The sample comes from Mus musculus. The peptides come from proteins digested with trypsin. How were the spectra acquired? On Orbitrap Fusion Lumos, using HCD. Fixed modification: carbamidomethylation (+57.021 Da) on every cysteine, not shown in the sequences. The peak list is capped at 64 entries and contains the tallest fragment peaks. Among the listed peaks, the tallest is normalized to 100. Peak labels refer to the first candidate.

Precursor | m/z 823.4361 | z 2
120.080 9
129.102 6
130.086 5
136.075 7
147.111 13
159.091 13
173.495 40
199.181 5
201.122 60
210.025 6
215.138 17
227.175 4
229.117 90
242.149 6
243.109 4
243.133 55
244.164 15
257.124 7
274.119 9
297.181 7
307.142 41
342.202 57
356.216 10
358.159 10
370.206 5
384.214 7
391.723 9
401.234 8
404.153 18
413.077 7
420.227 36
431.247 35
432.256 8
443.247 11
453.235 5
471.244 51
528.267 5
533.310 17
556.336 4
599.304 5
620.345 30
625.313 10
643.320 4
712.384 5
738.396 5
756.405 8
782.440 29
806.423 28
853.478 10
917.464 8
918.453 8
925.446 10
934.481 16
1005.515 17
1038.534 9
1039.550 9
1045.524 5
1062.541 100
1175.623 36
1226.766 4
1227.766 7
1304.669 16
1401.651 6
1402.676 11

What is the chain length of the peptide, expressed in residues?
14 amino acid residues.

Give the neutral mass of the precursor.
Mass (neutral) 1644.858 Da, computed as (m/z − 1.00728) × 2.

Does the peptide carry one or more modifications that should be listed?
None to report.

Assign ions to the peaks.
147.111 y1
307.142 y2
420.227 y3
533.310 y4
620.345 y5
806.423 y6
934.481 y7
1005.515 y8
1062.541 y9
1175.623 y10
1304.669 y11
229.117 b2
342.202 b3
471.244 b4
712.384 b7
129.102 y1-18
130.086 y1-17
917.464 y7-17
1045.524 y9-17
453.235 b4-18
201.122 a2
443.247 a4
199.181 internal IL-28
215.138 internal LE-28
227.175 internal IL
242.149 internal IGA
243.133 internal LE
257.124 internal GAQ
274.119 internal WS
356.216 internal ILE
370.206 internal IGAQ
159.091 Imm-W

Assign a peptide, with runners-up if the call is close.
DILEIGAQWSILCK
Match confidence: confident

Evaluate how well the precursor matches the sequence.
Compared with the calculated m/z (823.4345), the error amounts to +1.9 ppm.

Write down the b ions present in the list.
b2, b3, b4 and b7.

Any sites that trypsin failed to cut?
No, none.

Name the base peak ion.
mz=1062.541; ion=y9; description=the last 9 residues (GAQWSILCK), charge 1+